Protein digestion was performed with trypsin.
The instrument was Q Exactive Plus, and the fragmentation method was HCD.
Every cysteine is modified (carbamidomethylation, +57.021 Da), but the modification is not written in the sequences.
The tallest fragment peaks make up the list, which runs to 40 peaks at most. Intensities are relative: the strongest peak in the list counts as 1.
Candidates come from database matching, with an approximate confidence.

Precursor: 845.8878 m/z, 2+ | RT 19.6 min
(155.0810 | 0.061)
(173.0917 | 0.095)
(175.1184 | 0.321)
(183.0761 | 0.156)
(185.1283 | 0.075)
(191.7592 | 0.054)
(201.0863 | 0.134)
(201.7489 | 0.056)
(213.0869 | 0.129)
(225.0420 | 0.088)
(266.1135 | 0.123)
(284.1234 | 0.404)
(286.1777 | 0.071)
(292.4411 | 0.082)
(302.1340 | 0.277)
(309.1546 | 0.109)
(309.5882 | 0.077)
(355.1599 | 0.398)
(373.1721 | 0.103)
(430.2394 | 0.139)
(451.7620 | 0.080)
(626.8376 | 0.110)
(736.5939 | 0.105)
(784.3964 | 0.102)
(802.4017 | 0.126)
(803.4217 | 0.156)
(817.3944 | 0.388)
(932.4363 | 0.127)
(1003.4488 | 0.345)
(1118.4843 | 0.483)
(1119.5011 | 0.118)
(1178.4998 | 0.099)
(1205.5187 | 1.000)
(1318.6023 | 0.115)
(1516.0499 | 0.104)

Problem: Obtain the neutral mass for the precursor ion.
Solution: Using (m/z − 1.00728) × 2, the mass is 1689.761 Da.

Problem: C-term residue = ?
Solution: Arginine, i.e. R.

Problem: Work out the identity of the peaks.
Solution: [(175.1184, "y1 +R"), (430.2394, "y4 +SPA"), (817.3944, "y7 +VQC"), (1118.4843, "y10 +DAD"), (1205.5187, "y11 +S"), (1318.6023, "y12 +L"), (201.0863, "b2 +EA"), (302.1340, "b3 +T"), (373.1721, "b4 +A"), (183.0761, "b2-H2O"), (284.1234, "b3-H2O"), (355.1599, "b4-H2O"), (173.0917, "a2"), (185.1283, "int. AL"), (286.1777, "int. TAL")]

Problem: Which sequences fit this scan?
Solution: EATALSDADVQCSPAR
Match probability: 99%

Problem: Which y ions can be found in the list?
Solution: y1, y4, y7, y10, y11 and y12.

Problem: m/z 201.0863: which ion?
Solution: The ion observed at m/z 201.0863 is b2. It represents the first 2 residues (EA), charge 1+.

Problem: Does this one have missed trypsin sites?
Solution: Zero.